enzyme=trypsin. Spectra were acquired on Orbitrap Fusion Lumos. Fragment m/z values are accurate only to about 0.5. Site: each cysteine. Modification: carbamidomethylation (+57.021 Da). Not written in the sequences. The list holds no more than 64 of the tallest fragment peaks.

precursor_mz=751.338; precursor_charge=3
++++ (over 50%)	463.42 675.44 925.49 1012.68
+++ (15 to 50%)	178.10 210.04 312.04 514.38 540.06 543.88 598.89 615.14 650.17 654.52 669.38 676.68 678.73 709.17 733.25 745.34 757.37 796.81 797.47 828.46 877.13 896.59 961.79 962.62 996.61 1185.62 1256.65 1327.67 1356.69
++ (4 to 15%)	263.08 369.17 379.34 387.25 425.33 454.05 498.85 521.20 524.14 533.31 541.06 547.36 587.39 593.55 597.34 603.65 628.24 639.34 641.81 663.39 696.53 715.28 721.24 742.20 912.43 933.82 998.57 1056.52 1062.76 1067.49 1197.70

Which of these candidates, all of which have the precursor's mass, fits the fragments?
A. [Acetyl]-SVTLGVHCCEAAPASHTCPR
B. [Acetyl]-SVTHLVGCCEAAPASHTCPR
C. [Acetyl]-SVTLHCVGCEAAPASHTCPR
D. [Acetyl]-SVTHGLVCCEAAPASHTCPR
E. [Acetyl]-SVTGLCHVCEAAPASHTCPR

[Acetyl]-SVTGLCHVCEAAPASHTCPR, candidate E.

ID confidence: 99%
Identified fragments:
533.31	y4
757.37	y6
379.34	y6^2+
828.46	y7
925.49	y8
463.42	y8^2+
996.61	y9
498.85	y9^2+
1067.49	y10
598.89	y11^2+
1356.69	y12
796.81	y14^2+
877.13	y15^2+
933.82	y16^2+
961.79	y17^2+
1012.68	y18^2+
675.44	y18^3+
387.25	b4
797.47	b7
896.59	b8
1056.52	b9
1185.62	b10
593.55	b10^2+
1256.65	b11
1327.67	b12